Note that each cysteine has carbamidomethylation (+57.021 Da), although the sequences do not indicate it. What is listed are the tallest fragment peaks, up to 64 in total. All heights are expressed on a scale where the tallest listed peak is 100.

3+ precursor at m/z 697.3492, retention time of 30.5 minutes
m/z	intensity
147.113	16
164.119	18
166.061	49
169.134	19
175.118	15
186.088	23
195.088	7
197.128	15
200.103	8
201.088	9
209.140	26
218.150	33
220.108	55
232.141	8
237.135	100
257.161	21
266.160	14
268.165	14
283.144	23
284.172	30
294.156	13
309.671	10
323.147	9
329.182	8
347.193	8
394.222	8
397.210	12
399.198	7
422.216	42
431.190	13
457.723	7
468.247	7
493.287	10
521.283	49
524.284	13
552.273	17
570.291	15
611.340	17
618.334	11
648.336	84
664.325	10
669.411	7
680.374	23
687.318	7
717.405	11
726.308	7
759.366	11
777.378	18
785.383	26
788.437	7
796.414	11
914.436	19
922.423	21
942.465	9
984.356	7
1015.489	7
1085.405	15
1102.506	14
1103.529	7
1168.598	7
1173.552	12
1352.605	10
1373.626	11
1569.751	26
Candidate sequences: {"VHGGAVPVAEASTHEPGFEAK": "very strong"}
Modifications: none
Formula: C92H140N26O30
Monoisotopic mass: 2089.0229 Da
Error: +1.4 ppm
Neutral mass: 2089.026 Da
Peak assignments:
y1	147.11
int VP-CO	169.13
int GGA	186.09
int HG	195.09
int VP	197.13
int AE	201.09
a2	209.14
y2	218.15
b2	237.14
a3	266.16
int AVP	268.17
b3	294.16
b7++	309.67
int HGGA	323.15
y3-H2O	329.18
y3	347.19
a5	394.22
int PVAE	397.21
b5	422.22
int EPGF	431.19
y8++	457.72
int PVAEA	468.25
a6	493.29
b6	521.28
b7	618.33
y6	648.34
y20+++	664.33
y13++	687.32
b8	717.41
y7-H2O	759.37
y7	777.38
y15++	785.38
b9	788.44
y8	914.44
y9	1015.49
y10	1102.51
y11	1173.55
y13	1373.63
y15	1569.75

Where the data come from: Organism(s): Streptomyces peucetius subsp. caesius. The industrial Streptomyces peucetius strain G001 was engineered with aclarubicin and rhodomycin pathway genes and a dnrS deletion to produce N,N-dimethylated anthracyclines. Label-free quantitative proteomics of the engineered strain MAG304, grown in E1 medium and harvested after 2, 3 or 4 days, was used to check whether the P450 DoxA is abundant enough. enzyme=trypsin. Recorded with HCD fragmentation (instrument: Q Exactive HF).